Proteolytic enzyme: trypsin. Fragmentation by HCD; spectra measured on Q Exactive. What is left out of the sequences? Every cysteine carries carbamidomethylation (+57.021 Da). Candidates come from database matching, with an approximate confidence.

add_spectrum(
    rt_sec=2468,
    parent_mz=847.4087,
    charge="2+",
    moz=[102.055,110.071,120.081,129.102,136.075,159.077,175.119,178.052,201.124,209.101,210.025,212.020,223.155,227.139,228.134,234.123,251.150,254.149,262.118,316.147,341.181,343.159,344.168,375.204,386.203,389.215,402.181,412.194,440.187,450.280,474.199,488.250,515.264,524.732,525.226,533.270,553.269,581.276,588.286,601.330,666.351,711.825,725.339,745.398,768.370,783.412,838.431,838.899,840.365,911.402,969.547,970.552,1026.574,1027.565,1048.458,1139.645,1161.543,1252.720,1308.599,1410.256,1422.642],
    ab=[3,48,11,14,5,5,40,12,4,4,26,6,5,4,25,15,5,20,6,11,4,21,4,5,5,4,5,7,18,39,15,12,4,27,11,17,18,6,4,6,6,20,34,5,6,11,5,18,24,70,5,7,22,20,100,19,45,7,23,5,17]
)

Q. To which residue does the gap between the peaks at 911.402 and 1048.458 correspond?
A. The peaks are 137.056 apart, matching histidine (H) with residue mass 137.059.

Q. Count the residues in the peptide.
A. 14 residues.

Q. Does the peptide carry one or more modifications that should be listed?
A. Nope.

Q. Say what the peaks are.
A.
m/z 175.12: y1 +R
m/z 450.28: y3 +KF
m/z 725.34: y5 +CD
m/z 840.37: y6 +D
m/z 911.40: y7 +A
m/z 1048.46: y8 +H
m/z 524.73: y8++
m/z 1161.54: y9 +L
m/z 581.28: y9++
m/z 1308.60: y10 +F
m/z 1422.64: y11 +N
m/z 711.83: y11++
m/z 768.37: y12++ +I
m/z 159.08: b2 +GT
m/z 386.20: b4 +IN
m/z 533.27: b5 +F
m/z 783.41: b7 +LH
m/z 254.15: b3-H2O
m/z 515.26: b5-H2O
m/z 838.90: parent-NH3++
m/z 209.10: int(HA)
m/z 223.16: int(LH-CO)
m/z 228.13: int(IN)
m/z 234.12: int(NF-CO)
m/z 251.15: int(LH)
m/z 262.12: int(NF)
m/z 375.20: int(INF)
m/z 110.07: imm. H
m/z 120.08: imm. F

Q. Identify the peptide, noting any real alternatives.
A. GTINFLHADCDKFR (99%)

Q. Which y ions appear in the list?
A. y1, y3, y5, y6, y7, y8, y9, y10, y11 and y12.

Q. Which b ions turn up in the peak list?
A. b2, b4, b5 and b7.